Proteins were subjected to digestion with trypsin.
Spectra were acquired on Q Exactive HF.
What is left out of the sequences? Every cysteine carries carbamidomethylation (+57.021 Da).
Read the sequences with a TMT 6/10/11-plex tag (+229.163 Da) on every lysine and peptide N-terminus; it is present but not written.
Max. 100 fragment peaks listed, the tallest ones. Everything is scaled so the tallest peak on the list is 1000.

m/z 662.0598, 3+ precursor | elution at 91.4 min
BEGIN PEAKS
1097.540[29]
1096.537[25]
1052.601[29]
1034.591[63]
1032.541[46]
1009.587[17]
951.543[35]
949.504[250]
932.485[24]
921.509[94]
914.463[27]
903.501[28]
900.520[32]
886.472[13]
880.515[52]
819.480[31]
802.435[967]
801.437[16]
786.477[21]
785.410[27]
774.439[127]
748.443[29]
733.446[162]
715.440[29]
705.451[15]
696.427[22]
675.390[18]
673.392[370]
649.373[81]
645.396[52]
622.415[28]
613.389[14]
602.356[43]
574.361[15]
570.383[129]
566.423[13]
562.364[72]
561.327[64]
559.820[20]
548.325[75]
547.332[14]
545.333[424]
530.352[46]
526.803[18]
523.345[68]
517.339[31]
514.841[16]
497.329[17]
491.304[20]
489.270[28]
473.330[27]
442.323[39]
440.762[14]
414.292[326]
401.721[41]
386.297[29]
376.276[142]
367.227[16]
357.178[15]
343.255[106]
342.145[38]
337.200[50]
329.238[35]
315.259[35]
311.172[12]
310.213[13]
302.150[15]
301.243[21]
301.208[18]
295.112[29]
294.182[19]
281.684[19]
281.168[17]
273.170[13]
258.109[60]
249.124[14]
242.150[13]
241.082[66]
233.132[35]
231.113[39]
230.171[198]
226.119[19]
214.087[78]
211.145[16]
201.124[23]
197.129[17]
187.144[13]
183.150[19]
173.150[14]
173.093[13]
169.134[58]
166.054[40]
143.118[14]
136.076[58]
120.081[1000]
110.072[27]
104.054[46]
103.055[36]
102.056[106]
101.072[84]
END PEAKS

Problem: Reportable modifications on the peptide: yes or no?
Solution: Nope.

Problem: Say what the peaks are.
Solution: y1 +K = 376.276; y2 +D = 491.304; y3 +G = 548.325; y4 +T = 649.373; y5 +V = 748.443; y6 +A = 819.480; b1 +V = 329.238; b2 +I = 442.323; b3 +Q = 570.383; b4 +Y = 733.446; b5 +F = 880.515; b7 +AT = 1052.601; b4-H2O = 715.440; b7-H2O = 1034.591; a1 = 301.243; a4 = 705.451; int AT = 173.093; int VT = 201.124; int IQ = 242.150; Imm-Q = 101.072; Imm-F = 120.081; Imm-Y = 136.076; intact tag = 230.171

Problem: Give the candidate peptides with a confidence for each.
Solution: VIQYFATIAVTGDK
Match probability: 0.99